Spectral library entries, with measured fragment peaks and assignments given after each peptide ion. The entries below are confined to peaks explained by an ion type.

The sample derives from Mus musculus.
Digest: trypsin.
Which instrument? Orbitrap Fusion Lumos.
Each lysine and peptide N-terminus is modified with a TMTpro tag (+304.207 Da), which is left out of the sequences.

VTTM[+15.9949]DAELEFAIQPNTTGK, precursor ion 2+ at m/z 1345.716
212.103 2 int PN
305.214 13 intact tag
376.287 20 a1
404.282 36 b1
451.319 15 y1
505.330 12 b2
508.341 27 y2
578.383 3 a3
588.368 2 b3-H2O
606.377 9 b3
609.389 16 y3
689.414 3 b4-CH4SO
692.425 2 y4-H2O
710.436 12 y4
753.412 3 b4
804.442 18 b5-CH4SO
824.479 6 y5
868.440 14 b5
875.478 7 b6-CH4SO
903.521 7 y6-H2O
921.531 100 y6
939.477 5 b6
1004.523 20 b7-CH4SO
1031.580 9 y7-H2O
1032.568 21 y7-NH3
1040.522 2 a7
1049.592 12 y7
1068.520 11 b7
1117.606 12 b8-CH4SO
1153.612 2 a8
1162.676 9 y8
1181.603 9 b8
1233.710 7 y9
1246.648 16 b9-CH4SO
1310.648 12 b9
1380.780 6 y10
1393.717 8 b10-CH4SO
1457.718 7 b10
1464.751 12 b11-CH4SO
1528.752 8 b11
1577.841 5 b12-CH4SO
1641.832 3 b12
1705.895 4 b13-CH4SO
Match confidence: 0.99

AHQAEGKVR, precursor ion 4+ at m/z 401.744
110.071 87 immonium H
158.092 3 y1-NH3
175.119 19 y1
266.124 4 int HQ
274.187 3 y2
305.214 20 intact tag
348.256 27 a1
376.251 100 b1
485.315 25 a2
490.330 2 int GK
513.310 39 b2
537.320 2 y7-H2O++
613.373 3 a3
619.371 2 int EGK
641.368 11 b3
690.409 2 int AEGK
712.405 2 b4
763.510 10 y4
874.542 2 y5-H2O
892.553 6 y5
963.590 16 y6
1073.639 2 y7-H2O
1074.624 4 y7-NH3
1091.648 7 y7
1228.707 4 y8
Match confidence: 0.99

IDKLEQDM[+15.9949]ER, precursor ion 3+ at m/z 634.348
158.092 12 y1-NH3
175.119 66 y1
304.161 19 y2
305.214 65 intact tag
387.199 100 y3-CH4SO
390.304 42 a1
418.298 97 b1
451.197 35 y3
533.325 40 b2
630.285 23 y5-CH4SO
759.327 17 y6-CH4SO
965.627 24 b3
1078.710 30 b4
1207.754 32 b5
1304.716 22 y8-CH4SO
1419.736 22 y9-CH4SO
1422.845 22 a7
1450.840 47 b7
Match confidence: 0.99

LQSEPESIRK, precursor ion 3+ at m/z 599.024
305.214 39 intact tag
314.133 6 int SEP
390.303 10 a1
418.298 44 b1
451.319 34 y1
546.356 21 b2
590.394 16 y2-NH3
633.388 19 b3
734.435 13 a4
744.418 6 b4-H2O
762.430 57 b4
790.509 11 y4-NH3
807.536 34 y4
988.524 12 b6
1016.605 20 y6-NH3
1033.630 100 y6
1075.559 5 b7
1162.675 7 y7
1249.704 25 y8
1344.744 7 b9
1359.757 7 y9-H2O
1377.762 36 y9
Match confidence: 0.99

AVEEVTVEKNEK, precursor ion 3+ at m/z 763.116
305.214 100 intact tag
348.256 27 a1
376.252 76 b1
451.320 86 y1
475.320 53 b2
580.362 26 y2
604.361 40 b3
694.405 44 y3
733.406 70 b4
804.478 13 a5
832.474 43 b5
915.512 34 b6-H2O
933.522 34 b6
1014.575 20 b7-H2O
1126.708 17 y4
1161.633 19 b8
1255.757 23 y5
1455.860 17 y7
Match confidence: 0.99